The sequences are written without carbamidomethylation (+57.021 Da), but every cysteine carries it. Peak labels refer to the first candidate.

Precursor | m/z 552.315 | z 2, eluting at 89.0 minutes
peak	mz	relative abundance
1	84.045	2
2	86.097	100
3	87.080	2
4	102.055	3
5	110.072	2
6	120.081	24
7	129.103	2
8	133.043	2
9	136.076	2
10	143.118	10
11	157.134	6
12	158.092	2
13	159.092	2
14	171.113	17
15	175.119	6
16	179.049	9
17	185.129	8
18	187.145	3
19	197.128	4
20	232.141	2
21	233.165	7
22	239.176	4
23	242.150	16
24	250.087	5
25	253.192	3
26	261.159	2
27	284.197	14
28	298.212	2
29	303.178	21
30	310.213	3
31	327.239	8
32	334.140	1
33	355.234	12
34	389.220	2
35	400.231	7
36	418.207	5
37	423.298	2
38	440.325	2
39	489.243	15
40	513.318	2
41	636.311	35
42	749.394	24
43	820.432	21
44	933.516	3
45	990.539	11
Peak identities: 175.119 [y1 +R], 232.141 [y2 +G], 303.178 [y3 +A], 418.207 [y4 +D], 489.243 [y5 +A], 636.311 [y6 +F], 749.394 [y7 +L], 820.432 [y8 +A], 933.516 [y9 +L], 990.539 [y10 +G], 171.113 [b2 +IG], 284.197 [b3 +L], 355.234 [b4 +A], 158.092 [y1-NH3], 143.118 [a2], 327.239 [a4], 157.134 [internal-LA-CO], 185.129 [internal-LA], 233.165 [internal-LF-CO], 242.150 [internal-GLA], 261.159 [internal-LF], 298.212 [internal-LAL], 334.140 [internal-FAD], 86.097 [imm(L/I)], 120.081 [imm(F)]
Plausible peptides:
- IGLALFADAGR [confident, 99%]
Theoretical neutral mass: 1102.6135 Da
Observed mass: 1102.615 Da

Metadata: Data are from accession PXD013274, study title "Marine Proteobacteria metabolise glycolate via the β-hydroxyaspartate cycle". Sample species: Paracoccus denitrificans PD1222. The sample: strain: PD1222; material: cells; time: mid-exponential phase; extract: SDS lysate, tryptic peptides (SP3). Protein digestion was performed with trypsin. Instrument: Q Exactive.